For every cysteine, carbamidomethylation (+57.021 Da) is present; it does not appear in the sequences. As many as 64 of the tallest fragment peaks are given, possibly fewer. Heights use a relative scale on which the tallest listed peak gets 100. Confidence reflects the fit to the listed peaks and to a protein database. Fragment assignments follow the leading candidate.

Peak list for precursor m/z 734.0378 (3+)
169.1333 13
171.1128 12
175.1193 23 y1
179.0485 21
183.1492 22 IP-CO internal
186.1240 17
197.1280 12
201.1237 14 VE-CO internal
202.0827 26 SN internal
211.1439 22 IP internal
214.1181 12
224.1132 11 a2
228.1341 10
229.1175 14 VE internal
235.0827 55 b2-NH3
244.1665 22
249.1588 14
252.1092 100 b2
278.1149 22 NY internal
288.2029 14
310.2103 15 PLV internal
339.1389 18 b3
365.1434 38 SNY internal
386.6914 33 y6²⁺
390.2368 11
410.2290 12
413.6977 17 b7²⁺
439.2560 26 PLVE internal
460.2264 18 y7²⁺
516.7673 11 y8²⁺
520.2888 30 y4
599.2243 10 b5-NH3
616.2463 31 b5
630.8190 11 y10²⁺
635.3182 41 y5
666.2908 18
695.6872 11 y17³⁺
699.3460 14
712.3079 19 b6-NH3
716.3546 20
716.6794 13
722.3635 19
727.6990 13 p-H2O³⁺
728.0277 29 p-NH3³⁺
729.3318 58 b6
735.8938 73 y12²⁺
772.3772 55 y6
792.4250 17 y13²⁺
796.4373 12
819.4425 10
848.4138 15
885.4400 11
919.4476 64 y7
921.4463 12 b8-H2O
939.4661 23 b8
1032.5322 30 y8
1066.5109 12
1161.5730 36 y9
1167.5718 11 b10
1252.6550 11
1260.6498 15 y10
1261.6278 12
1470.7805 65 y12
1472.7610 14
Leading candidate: NHSNYIPLVELFHDTIMR at M+1
Posterior probability: 90%
Mods: none
Formula: C99H151N27O28S
Calculated mass: 2198.0943 Da
Backbone bonds with an ion: 14 of 17
Observed mass: 2199.092 Da (M+1 peak)
Residues the ladder does not order: N4-Y5, T15-M17

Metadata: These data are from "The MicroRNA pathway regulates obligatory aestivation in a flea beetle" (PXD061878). Biological source: Psylliodes chrysocephalus. Sample conditions: material: whole body, adult females (pool of 4). The peptides result from digestion with trypsin. Data were collected with HCD fragmentation on Q Exactive.